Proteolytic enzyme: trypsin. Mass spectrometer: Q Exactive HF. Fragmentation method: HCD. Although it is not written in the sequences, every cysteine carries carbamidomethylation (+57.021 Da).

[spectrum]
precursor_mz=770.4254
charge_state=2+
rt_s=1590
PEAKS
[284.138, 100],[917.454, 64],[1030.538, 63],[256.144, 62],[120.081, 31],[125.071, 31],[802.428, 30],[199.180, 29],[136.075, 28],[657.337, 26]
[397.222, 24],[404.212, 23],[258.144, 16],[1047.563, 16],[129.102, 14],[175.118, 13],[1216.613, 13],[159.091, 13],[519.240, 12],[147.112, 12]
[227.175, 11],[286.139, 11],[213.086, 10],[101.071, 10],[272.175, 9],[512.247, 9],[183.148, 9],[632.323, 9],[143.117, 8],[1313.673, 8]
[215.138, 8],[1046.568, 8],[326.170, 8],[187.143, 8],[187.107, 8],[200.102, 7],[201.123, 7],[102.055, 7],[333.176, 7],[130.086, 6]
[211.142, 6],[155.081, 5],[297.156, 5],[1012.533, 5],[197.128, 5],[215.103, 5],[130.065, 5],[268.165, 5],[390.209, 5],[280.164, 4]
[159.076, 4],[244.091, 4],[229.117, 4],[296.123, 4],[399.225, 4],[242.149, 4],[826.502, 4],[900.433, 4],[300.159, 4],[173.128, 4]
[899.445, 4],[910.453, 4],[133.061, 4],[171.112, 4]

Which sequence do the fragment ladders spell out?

In neutral form, the 2+ precursor at m/z 770.4254 has a mass of 1538.836 Da.

The y ladder begins at 19.018 (water plus a proton) and is read from the C-terminus:
y1 147.112: +128.094 = K
y 333.176: +186.064 = possibly W, or A + D, or E + G
y 404.212: +71.036 = A
y 519.240: +115.028 = D
y 632.323: +113.083 = L/I
y 802.428: +170.105 = possibly A + V, or G + L/I
y 917.454: +115.026 = D
y 1030.538: +113.084 = L/I
y 1216.613: +186.075 = W
y 1313.673: +97.060 = P
MH+ minus the last y ion: 226.17 = a gap consistent with L/I + L/I

Sequence with mass gaps: [226.17]PWLD[170.105]LDA[186.064]K. L = Leu or Ile.

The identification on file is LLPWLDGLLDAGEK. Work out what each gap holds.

226.17: LL, 226.168 by calculation
170.105: GL, 170.106 by calculation
186.064: GE, 186.064 by calculation
Calculated mass 1538.834 Da; observed 1538.836 Da.

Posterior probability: 99%
Assigned peaks:
m/z 917.454: y9
m/z 1030.538: y10
m/z 802.428: y8
m/z 199.180: a2
m/z 657.337: y12^2+
m/z 397.222: LPW internal
m/z 404.212: y4
m/z 258.144: y2-H2O
m/z 129.102: y1-H2O
m/z 1216.613: y11
m/z 159.091: imm(W)
m/z 519.240: y5
m/z 147.112: y1
m/z 227.175: b2
m/z 286.139: LDG internal
m/z 512.247: PWLD internal
m/z 632.323: y6
m/z 1313.673: y12
m/z 102.055: imm(E)
m/z 333.176: y3
m/z 130.086: y1-NH3
m/z 1012.533: y10-H2O
m/z 244.091: DAG internal
m/z 399.225: LDGL internal
m/z 900.433: y9-NH3
m/z 899.445: y9-H2O